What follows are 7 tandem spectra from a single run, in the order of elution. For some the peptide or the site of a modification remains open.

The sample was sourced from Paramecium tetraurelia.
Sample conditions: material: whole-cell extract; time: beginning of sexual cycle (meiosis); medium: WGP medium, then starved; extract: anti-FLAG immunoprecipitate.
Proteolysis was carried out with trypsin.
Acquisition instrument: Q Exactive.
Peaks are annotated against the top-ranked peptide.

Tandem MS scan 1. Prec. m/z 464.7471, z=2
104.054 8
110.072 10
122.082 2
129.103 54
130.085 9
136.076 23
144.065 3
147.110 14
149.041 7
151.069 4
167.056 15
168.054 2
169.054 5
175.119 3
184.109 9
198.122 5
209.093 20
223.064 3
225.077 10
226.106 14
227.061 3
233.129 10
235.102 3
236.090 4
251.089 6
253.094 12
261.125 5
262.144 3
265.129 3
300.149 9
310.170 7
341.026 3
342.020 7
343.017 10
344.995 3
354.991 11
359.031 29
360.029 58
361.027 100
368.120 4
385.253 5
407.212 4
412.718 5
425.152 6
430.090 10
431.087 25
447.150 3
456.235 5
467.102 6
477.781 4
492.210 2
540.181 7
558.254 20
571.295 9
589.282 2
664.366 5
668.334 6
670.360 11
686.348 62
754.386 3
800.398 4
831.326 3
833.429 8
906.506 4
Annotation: y1 147.110; y2 310.170; y6 686.348; y7 800.398; y1-H2O 129.103; y1-NH3 130.085; precursor-NH3^2+ 456.235; immonium Y 136.076
Rank 1: KNGYGVYK
Est. probability: 0.55
Measured neutral mass: 927.480 Da

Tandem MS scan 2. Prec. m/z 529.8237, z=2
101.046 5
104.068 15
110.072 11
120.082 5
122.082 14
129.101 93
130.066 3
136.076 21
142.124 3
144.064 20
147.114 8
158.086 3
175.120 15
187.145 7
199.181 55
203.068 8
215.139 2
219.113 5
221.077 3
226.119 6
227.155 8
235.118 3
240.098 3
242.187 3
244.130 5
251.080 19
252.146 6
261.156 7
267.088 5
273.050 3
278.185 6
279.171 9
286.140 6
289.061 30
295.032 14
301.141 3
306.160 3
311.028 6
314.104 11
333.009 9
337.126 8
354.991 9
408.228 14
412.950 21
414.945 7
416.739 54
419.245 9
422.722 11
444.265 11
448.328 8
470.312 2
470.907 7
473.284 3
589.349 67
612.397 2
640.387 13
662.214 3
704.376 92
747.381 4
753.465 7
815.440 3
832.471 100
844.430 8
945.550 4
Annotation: y1 175.120; y2 306.160; y3 419.245; y5 589.349; y6 704.376; y7 832.471; y7^2+ 416.739; y8 945.550; y8^2+ 473.284; y7-NH3 815.440; y7-NH3^2+ 408.228; a2 199.181; internal IK 242.187; internal KD 244.130; internal DGL 286.140
Rank 1: LIKDGLIMR
Est. probability: 0.95
PTMs: none
Backbone bonds with an ion: 7 of 8
Measured neutral mass: 1057.633 Da

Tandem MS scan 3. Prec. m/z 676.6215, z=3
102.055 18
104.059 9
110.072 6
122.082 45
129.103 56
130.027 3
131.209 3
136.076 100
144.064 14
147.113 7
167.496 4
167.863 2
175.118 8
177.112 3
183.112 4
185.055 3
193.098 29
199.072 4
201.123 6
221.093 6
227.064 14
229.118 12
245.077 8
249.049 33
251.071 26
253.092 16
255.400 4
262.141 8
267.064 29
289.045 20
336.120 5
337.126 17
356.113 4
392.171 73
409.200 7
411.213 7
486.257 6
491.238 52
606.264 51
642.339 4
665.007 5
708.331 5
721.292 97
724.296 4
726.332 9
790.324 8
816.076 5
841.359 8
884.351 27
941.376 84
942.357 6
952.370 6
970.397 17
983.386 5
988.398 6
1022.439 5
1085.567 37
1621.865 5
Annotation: y1 175.118; y4 392.171; y5 491.238; y6 606.264; y7 721.292; y8 884.351; y9 941.376; b2 245.077; b8 988.398; y10-H2O 1022.439; b2-H2O 227.064; b3-H2O 356.113; b6-H2O 726.332; b7-H2O 841.359; b8-H2O 970.397; a1 102.055; internal GY-CO 193.098; internal LD-CO 201.123; internal GY 221.093; internal LD 229.118; internal GYD 336.120; internal EKLD 486.257; immonium Y 136.076
Rank 1: EDEEKLDEVGYDDVGGCR
Est. probability: 0.99
PTMs: none
Backbone bonds with an ion: 9 of 17
Measured neutral mass: 2026.843 Da

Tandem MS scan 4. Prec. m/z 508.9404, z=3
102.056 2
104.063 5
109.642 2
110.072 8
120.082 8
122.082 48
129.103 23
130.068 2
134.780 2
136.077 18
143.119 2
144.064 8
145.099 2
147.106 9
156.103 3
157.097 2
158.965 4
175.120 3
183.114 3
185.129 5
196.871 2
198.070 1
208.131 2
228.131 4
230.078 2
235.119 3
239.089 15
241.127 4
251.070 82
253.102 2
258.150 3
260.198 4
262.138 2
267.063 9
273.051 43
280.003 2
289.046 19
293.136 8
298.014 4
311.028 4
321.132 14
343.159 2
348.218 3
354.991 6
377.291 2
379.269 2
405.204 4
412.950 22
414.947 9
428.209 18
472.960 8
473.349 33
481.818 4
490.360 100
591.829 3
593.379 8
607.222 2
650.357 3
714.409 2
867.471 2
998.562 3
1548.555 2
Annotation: y2 260.198; y5 593.379; y8 998.562; y10^2+ 591.829; b2 228.131; b3 343.159; y1-H2O 129.103; immonium E 102.056; immonium H 110.072; immonium Y 136.077
Rank 1: INDPSYEIPHVLK
Est. probability: 0.40
Measured neutral mass: 1523.799 Da

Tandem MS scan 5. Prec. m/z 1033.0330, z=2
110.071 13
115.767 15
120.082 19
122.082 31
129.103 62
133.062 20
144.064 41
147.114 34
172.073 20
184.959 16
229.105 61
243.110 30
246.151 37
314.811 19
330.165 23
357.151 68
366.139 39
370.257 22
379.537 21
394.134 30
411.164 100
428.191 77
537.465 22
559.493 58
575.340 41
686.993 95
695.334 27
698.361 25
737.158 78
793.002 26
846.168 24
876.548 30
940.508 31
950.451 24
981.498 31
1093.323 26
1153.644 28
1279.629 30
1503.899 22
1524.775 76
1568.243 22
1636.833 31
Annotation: y1 147.114; y5 575.340; y8 940.508; y13 1524.775; b2 172.073; b4 357.151; b5 428.191; y1-H2O 129.103; b5-NH3 411.164; internal GGQ 243.110; internal ISE 330.165; immonium H 110.071
Rank 1: NGGQAIEDQVIDHISELVK
Est. probability: 0.90
PTMs: none
Backbone bonds with an ion: 7 of 18
Measured neutral mass: 2064.051 Da

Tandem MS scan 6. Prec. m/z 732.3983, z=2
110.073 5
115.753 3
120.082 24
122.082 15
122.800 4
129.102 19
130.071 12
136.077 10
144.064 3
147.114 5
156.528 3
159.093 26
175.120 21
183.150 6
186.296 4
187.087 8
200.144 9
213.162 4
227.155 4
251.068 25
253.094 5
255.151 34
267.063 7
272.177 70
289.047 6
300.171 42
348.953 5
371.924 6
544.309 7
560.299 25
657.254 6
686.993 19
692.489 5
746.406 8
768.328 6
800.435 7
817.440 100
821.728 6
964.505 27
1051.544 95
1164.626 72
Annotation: y1 175.120; y7 817.440; y8 964.505; y9 1051.544; y10 1164.626; b2 300.171; a2 272.177; immonium F 120.082; immonium W 159.093
Rank 1: WLISFPTTLTER
Est. probability: 0.90
PTMs: none
Backbone bonds with an ion: 5 of 11
Measured neutral mass: 1462.782 Da

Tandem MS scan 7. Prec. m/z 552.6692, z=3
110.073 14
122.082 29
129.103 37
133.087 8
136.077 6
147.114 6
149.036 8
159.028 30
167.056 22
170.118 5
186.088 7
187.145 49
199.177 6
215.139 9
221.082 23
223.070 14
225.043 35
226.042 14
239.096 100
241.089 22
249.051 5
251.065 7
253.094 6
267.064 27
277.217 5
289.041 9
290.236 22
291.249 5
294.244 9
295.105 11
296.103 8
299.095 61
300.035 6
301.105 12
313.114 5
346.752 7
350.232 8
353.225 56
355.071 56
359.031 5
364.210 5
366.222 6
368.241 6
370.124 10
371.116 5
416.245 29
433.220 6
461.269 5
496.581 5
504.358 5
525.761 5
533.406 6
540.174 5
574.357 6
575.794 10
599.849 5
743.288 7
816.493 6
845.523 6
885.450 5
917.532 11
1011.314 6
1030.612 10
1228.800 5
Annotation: y1 147.114; y4 461.269; y5 574.357; y7 816.493; y8 917.532; y9 1030.612; b2 215.139; y1-H2O 129.103; a2 187.145
Rank 1: TLANLIITEIIDAKK
Est. probability: 0.85
PTMs: none
Backbone bonds with an ion: 7 of 14
Taxon: Paramecium tetraurelia
Measured neutral mass: 1654.986 Da